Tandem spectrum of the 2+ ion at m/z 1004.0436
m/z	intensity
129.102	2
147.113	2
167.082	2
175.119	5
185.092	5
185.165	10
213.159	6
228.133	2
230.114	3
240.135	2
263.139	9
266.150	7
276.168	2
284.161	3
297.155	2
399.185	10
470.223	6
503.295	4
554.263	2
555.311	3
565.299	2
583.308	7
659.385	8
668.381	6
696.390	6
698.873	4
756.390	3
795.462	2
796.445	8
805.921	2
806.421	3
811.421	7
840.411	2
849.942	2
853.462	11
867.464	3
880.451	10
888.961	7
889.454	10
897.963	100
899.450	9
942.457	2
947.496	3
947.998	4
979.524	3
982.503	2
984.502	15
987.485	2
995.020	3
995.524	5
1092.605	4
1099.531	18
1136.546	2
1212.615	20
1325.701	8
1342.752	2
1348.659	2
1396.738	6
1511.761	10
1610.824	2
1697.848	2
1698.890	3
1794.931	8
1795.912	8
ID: LVPSVDALLDMGHGVNLTR (confidence 90%)
PTMs: none
Measured neutral mass: 2006.073 Da
Peak identities: 167.08 internal PS-H2O | 175.12 y1 | 185.09 internal PS | 185.17 a2 | 213.16 b2 | 228.13 internal NL | 266.15 internal VPS-H2O | 276.17 y2 | 284.16 internal VPS | 399.19 internal PSVD | 470.22 internal PSVDA | 503.30 y4 | 583.31 internal PSVDAL | 659.39 y6 | 698.87 y13 2+ | 756.39 y14 2+ | 795.46 b8 | 796.45 y7 | 805.92 y15 2+ | 806.42 y15 2+ isotope | 853.46 y8 | 888.96 y17-H2O 2+ | 889.45 y17-NH3 2+ | 897.96 y17 2+ | 947.50 y18 2+ | 948.00 y18 2+ isotope | 984.50 y9 | 995.52 prec-NH3 2+ | 1099.53 y10 | 1212.62 y11 | 1325.70 y12 | 1396.74 y13 | 1511.76 y14 | 1610.82 y15 | 1697.85 y16 | 1794.93 y17

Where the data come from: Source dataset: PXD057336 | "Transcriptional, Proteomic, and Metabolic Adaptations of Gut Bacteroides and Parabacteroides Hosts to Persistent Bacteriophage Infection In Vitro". The peptides result from digestion with trypsin. Spectra from Orbitrap Exploris 480, fragmentation method HCD.